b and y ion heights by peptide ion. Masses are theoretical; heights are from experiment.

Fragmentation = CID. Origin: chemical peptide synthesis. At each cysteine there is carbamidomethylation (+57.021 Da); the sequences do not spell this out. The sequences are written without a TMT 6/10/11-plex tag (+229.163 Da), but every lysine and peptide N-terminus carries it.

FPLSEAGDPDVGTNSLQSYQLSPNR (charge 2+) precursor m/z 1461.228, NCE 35
<pre>
473.247|20 <y4>
474.291|10 <b2>
586.331|20 <y5>
587.375|40 <b3>
674.407|40 <b4>
714.389|20 <y6>
803.450|100 <b5>
874.487|60 <b6>
877.453|20 <y7>
931.509|40 <b7>
964.485|60 <y8>
1046.536|999 <b8>
1092.543|40 <y9>
1205.627|30 <y10>
1258.615|210 <b10>
1273.112|10 <y24²⁺>
1292.659|50 <y11>
1357.684|50 <b11>
1406.702|30 <y12>
1507.750|20 <y13>
1564.771|150 <y14>
1629.796|20 <b14>
1663.840|380 <y15>
1778.867|10 <y16>
1829.912|10 <b16>
1875.920|979 <y17>
1957.970|20 <b17>
1990.947|20 <y18>
</pre>

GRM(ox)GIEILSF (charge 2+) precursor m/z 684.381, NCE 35
<pre>
253.118|100 <y2>
366.202|30 <y3>
380.720|20 <b5²⁺>
443.293|120 <b2>
445.242|420 <b6²⁺>
479.286|30 <y4>
501.784|350 <b7²⁺>
558.326|989 <b8²⁺>
590.328|30 <b3>
601.842|999 <b9²⁺>
608.329|10 <y5>
647.350|10 <b4>
760.434|30 <b5>
889.476|50 <b6>
1002.560|100 <b7>
1115.644|60 <b8>
1202.677|10 <b9>
</pre>

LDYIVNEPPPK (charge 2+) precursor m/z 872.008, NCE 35
<pre>
343.254|60 <b1>
376.276|80 <y1>
458.281|180 <b2>
473.328|180 <y2>
570.381|170 <y3>
621.345|150 <b3>
667.434|999 <y4>
700.885|30 <y10²⁺>
734.429|210 <b4>
796.477|30 <y5>
833.497|190 <b5>
910.520|80 <y6>
947.540|140 <b6>
1009.588|100 <y7>
1076.583|669 <b7>
1122.672|40 <y8>
1173.635|50 <b8>
1285.735|90 <y9>
1400.762|20 <y10>
</pre>

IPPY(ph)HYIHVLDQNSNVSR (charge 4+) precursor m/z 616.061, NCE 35
<pre>
262.151|80 <y2>
281.651|10 <y5²⁺>
338.672|10 <y6²⁺>
343.254|150 <b1>
361.219|90 <y3>
402.702|30 <y7²⁺>
423.550|10 <y11³⁺>
440.307|20 <b2>
444.223|360 <b8³⁺>
459.228|160 <b5²⁺>
460.215|40 <y8²⁺>
461.244|10 <y12³⁺>
475.262|270 <y4>
477.246|400 <b9³⁺>
515.599|260 <y13³⁺>
516.757|60 <y9²⁺>
540.759|150 <b6²⁺>
553.283|999 <b11³⁺>
561.285|30 <y14³⁺>
562.294|370 <y5>
566.291|40 <y10²⁺>
595.969|569 <b12³⁺>
597.302|210 <b7²⁺>
633.983|390 <b13³⁺>
634.821|100 <y11²⁺>
642.295|50 <y15³⁺>
662.994|220 <b14³⁺>
665.831|579 <b8²⁺>
674.646|30 <y16³⁺>
676.337|260 <y6>
691.363|40 <y12²⁺>
701.008|180 <b15³⁺>
706.997|50 <y17³⁺>
715.365|340 <b9²⁺>
734.031|120 <b16³⁺>
763.042|30 <b17³⁺>
771.907|210 <b10²⁺>
772.894|80 <y13²⁺>
780.389|40 <b4>
804.396|130 <y7>
829.421|320 <b11²⁺>
841.424|30 <y14²⁺>
893.450|160 <b12²⁺>
917.448|10 <b5>
919.423|160 <y8>
950.471|50 <b13²⁺>
962.939|10 <y15²⁺>
1032.507|40 <y9>
1051.009|10 <b15²⁺>
1193.596|30 <b7>
</pre>

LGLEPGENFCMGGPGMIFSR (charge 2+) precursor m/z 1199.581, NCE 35
<pre>
343.254|30 <b1>
400.276|150 <b2>
409.219|20 <y3>
513.360|220 <b3>
522.303|20 <y4>
642.402|709 <b4>
653.344|20 <y5>
710.365|10 <y6>
739.455|30 <b5>
796.477|40 <b6>
807.418|100 <y7>
864.440|90 <y8>
878.884|60 <y16²⁺>
921.461|190 <y9>
925.519|130 <b7>
1039.562|80 <b8>
1052.502|110 <y10>
1186.631|20 <b9>
1212.532|90 <y11>
1346.661|60 <b10>
1359.601|100 <y12>
1473.644|210 <y13>
1477.702|80 <b11>
1534.723|60 <b12>
1591.745|80 <b13>
1602.686|40 <y14>
1659.708|50 <y15>
1745.819|10 <b15>
1756.760|999 <y16>
1876.859|30 <b16>
1885.803|100 <y17>
1989.943|20 <b17>
1998.887|20 <y18>
</pre>

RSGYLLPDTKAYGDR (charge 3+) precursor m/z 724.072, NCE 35
<pre>
347.167|20 <y3>
386.271|30 <b1>
403.740|20 <b5²⁺>
460.282|50 <b6²⁺>
510.231|30 <y4>
520.290|859 <y7²⁺>
530.325|20 <b3>
566.322|70 <b8²⁺>
581.268|30 <y5>
616.845|20 <b9²⁺>
626.330|110 <y9²⁺>
682.872|30 <y10²⁺>
693.388|40 <b4>
739.414|10 <y11²⁺>
795.474|50 <b10²⁺>
806.472|40 <b5>
820.946|20 <y12²⁺>
830.993|40 <b11²⁺>
849.457|30 <y13²⁺>
892.973|130 <y14²⁺>
912.525|30 <b12²⁺>
919.556|90 <b6>
938.526|10 <y6>
941.035|20 <b13²⁺>
998.549|999 <b14²⁺>
1039.573|30 <y7>
1131.636|350 <b8>
1251.653|40 <y9>
</pre>

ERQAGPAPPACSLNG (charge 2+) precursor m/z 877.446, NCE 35
<pre>
359.213|30 <b1>
470.264|10 <b7²⁺>
515.314|40 <b2>
518.790|40 <b8²⁺>
567.317|30 <b9²⁺>
602.835|50 <b10²⁺>
621.266|10 <y6>
643.372|70 <b3>
682.851|110 <b11²⁺>
698.344|20 <y14²⁺>
714.410|110 <b4>
718.319|70 <y7>
726.367|310 <b12²⁺>
771.431|130 <b5>
782.909|250 <b13²⁺>
815.372|999 <y8>
839.930|529 <b14²⁺>
939.521|769 <b7>
983.461|40 <y10>
1036.574|50 <b8>
1040.483|60 <y11>
1111.520|20 <y12>
1204.664|60 <b10>
1395.680|40 <y14>
</pre>

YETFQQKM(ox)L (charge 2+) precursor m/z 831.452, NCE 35
<pre>
393.234|160 <b1>
522.276|340 <b2>
623.324|160 <b3>
636.395|100 <y3>
692.387|999 <b7²⁺>
764.454|270 <y4>
765.905|290 <b8²⁺>
770.392|160 <b4>
892.512|70 <y5>
898.451|190 <b5>
1026.509|160 <b6>
1039.581|110 <y6>
1140.628|240 <y7>
1269.671|140 <y8>
1383.767|20 <b7>
</pre>

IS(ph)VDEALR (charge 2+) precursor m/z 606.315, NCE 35
<pre>
175.119|40 <y1>
288.203|20 <y2>
343.254|130 <b1>
359.240|290 <y3>
488.283|999 <y4>
510.253|90 <b2>
702.378|470 <y6>
724.348|340 <b4>
853.391|110 <b5>
869.376|50 <y7>
924.428|80 <b6>
1037.512|110 <b7>
</pre>